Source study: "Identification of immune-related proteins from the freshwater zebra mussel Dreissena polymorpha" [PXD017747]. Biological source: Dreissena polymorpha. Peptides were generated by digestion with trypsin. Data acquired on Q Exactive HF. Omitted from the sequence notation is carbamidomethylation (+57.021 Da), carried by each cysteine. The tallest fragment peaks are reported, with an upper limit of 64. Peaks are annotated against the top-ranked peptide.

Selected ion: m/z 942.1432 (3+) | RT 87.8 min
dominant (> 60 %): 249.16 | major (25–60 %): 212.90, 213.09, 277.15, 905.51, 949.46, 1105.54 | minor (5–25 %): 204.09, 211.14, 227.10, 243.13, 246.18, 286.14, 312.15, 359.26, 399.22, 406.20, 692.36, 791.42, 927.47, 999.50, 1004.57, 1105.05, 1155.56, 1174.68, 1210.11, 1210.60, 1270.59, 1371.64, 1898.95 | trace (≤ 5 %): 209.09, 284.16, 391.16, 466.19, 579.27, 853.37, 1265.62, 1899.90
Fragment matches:
209.09 → internal-EP-H2O
211.14 → internal-PI
227.10 → internal-EP
243.13 → internal-IE
246.18 → y2
249.16 → a2
277.15 → b2
359.26 → y3
391.16 → internal-DQF
406.20 → b3
905.51 → y8
949.46 → b8
1004.57 → y9
1105.05 → y20^2
1174.68 → y11
1210.11 → y22^2
1265.62 → y23-H2O^2
Rank 1: YIEPIPDVPCGNICGLVGVDQFLVK + a sodium ion in place of a proton (+21.982 Da) (site open)
Match confidence: tentative, 40%
Observed mass: 2823.408 Da